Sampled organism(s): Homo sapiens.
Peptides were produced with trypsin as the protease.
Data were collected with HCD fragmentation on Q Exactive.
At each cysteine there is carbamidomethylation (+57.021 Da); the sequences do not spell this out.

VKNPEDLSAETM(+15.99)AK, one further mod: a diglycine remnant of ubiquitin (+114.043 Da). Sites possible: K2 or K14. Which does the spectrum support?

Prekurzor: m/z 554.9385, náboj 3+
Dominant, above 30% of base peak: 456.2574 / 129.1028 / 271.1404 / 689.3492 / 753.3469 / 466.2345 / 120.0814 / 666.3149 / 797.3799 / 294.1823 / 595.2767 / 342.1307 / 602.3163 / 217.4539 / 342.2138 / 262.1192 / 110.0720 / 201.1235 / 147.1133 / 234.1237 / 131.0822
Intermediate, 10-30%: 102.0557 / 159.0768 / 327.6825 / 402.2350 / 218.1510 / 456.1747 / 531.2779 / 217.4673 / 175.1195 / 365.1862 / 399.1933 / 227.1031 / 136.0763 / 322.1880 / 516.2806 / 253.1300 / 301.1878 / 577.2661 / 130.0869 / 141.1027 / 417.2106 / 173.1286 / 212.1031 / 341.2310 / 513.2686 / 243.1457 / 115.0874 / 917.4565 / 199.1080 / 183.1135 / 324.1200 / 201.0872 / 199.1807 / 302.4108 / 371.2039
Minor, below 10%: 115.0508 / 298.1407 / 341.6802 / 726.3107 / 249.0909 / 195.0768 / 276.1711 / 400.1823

For b3 at 456.2574, y4 at 466.2345 and y7 at 753.3469, K2 gives a match and placement on K14 gives none. Answer: K2 (VK(+114.04)NPEDLSAETM(+15.99)AK).

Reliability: near certain, 99%
Annotation: 147.11 (y1), 218.15 (y2), 365.19 (y3), 466.23 (y4), 595.28 (y5), 298.14 (y5(2+)), 666.31 (y6), 753.35 (y7), 342.21 (b2), 456.26 (b3), 341.68 (b5(2+)), 797.38 (b6), 399.19 (b6(2+)), 129.10 (y1-18), 130.09 (y1-17), 201.12 (y2-17), 301.19 (y3-64), 402.24 (y4-64), 531.28 (y5-64), 577.27 (y5-18), 602.32 (y6-64), 689.35 (y7-64), 917.46 (y9-64), 324.12 (internal PED-18), 342.13 (internal PED), 456.17 (internal NPED), 102.06 (E immonium)